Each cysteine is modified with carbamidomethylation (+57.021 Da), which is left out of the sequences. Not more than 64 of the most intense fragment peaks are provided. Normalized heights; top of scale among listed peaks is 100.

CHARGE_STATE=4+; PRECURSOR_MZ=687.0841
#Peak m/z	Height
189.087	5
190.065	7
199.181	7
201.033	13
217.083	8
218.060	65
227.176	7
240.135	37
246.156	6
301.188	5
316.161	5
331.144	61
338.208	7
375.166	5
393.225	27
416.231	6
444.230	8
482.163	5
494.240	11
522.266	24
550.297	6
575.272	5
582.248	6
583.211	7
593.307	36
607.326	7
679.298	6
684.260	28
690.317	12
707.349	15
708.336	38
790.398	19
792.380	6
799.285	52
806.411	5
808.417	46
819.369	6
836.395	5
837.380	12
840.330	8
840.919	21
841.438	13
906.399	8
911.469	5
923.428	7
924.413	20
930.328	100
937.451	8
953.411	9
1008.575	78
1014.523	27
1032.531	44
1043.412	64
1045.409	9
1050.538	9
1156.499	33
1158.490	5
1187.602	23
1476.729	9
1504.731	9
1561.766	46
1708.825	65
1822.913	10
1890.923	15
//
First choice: IAVEHGAQMIHPGYGFLSEN[Deamidated]AEFAR (probable)
Modifications: deamidation on N20; Molecular formula: C123H181N33O37S; Theoretical neutral mass: 2744.3017 Da; Matched intensity: 39%; Protein match: Pyruvate carboxylase (SMACR_05967, A0A8S8ZUM7); Protein positions: 92-116; Species: Sordaria macrospora; Measured neutral mass: 2744.307 Da; Residues the ladder does not order: I1-H5, A7-Q8, P12-Y14, A24-R25
Matched peaks: 246.156 is y2; 393.225 is y3; 522.266 is y4; 593.307 is y5; 708.336 is y6; 837.380 is y7; 924.413 is y8; 550.297 is b5; 607.326 is b6; 806.411 is b8; 937.451 is b9; 1050.538 is b10; 1187.602 is b11; 1504.731 is b14; 1561.766 is b15; 1708.825 is b16; 911.469 is b17(2+); 690.317 is y6-H2O; 819.369 is y7-H2O; 906.399 is y8-H2O; 1032.531 is b10-H2O; 1890.923 is b18-H2O; 331.144 is internal AQM; 375.166 is internal PGYG; 444.230 is internal AQMI

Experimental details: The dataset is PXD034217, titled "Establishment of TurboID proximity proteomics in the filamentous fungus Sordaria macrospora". The sample analysed here came from Sordaria macrospora. Sample details: material: mycelium; medium: Sordaria Westergaard's medium with 50 nM biotin and 40 mg/L arginine; time: 4 days growth; treatment: biotin boost 10 µM, 30 min; extract: biotin affinity purification (Strep-Tactin). The protease here was trypsin. The mass spectrometer used for acquisition was Q Exactive HF. Processing: isotope clusters collapsed and converted to charge 1; other peaks left as measured.